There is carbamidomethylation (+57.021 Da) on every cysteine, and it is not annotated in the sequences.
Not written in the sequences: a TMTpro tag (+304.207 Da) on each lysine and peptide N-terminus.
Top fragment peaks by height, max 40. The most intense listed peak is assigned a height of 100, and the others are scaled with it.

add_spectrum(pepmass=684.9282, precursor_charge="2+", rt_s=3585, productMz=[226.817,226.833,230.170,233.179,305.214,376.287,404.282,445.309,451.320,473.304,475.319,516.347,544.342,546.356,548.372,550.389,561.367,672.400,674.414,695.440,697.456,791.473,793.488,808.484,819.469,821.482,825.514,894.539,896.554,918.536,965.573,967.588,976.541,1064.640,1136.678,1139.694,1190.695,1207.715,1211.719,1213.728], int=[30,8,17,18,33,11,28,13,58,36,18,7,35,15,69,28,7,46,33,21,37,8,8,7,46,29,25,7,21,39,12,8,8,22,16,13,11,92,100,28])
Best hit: PAAQFVK
Estimated confidence: 90%
Error: -0.3 ppm
Explained intensity: 42%
Backbone bonds with an ion: 6 of 6
Measured neutral mass: 1367.842 Da
What each peak is:
y1+: 451.320
y2+: 550.389
y3+: 697.456
y4+: 825.514
y5+: 896.554
y6+: 967.588
b2+: 473.304
b3+: 544.342
b4+: 672.400
b5+: 819.469
b6+: 918.536
y4-NH3+: 808.484
a2+: 445.309
a3+: 516.347
a5+: 791.473
whole tag: 305.214

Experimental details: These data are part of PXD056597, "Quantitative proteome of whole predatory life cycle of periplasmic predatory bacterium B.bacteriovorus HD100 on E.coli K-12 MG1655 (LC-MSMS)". The analysed material came from Bdellovibrio bacteriovorus HD100. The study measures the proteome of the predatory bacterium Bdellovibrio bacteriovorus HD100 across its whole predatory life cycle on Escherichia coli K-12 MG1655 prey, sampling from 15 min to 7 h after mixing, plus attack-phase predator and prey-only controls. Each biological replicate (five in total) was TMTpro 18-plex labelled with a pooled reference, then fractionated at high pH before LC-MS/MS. The protease used was trypsin. Spectra were acquired on Orbitrap Fusion Lumos.